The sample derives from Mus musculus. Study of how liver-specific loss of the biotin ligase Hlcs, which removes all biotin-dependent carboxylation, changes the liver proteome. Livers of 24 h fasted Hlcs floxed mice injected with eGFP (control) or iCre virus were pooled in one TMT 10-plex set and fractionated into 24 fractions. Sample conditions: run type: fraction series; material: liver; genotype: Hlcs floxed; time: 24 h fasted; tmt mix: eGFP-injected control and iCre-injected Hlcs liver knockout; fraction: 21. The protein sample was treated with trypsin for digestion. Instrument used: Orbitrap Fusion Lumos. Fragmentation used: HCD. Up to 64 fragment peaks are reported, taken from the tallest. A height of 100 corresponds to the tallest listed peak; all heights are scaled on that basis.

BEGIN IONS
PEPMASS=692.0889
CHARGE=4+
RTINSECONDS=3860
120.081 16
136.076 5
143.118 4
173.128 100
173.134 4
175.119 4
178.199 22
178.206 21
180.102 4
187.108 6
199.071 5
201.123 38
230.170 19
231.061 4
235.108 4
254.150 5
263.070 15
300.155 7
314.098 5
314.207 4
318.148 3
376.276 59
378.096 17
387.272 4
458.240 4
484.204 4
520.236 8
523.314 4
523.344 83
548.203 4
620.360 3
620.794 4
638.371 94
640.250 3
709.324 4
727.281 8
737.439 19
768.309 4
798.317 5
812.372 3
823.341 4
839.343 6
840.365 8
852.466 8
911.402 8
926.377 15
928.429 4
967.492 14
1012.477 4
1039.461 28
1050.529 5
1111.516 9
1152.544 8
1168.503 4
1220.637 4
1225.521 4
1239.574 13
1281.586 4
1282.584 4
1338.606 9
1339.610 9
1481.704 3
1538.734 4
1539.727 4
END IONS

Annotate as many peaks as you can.
y1	376.276
y2	523.344
y3	638.371
y4	737.439
y5	852.466
y6	967.492
b2	201.123
b3	314.207
b11	1111.516
b12	1239.574
b14	1481.704
b15	1538.734
y3-H2O	620.360
y7-CH4SO	1050.529
y9-CH4SO	1220.637
a2	173.128
int(DD)	231.061
int(M[+15.9949]D)	263.070
int(IEG)	300.155
int(GLM[+15.9949])	318.148
int(M[+15.9949]DD)	378.096
imm F	120.081
tag ion	230.170
b15 M+1	1539.727

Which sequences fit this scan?
1) TVLSANADHMAQIEGLM[+15.9949]DDVDFK[+229.1629] | 99%

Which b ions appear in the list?
b2, b3, b11, b12, b14 and b15.

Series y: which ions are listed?
y1, y2, y3, y4, y5 and y6.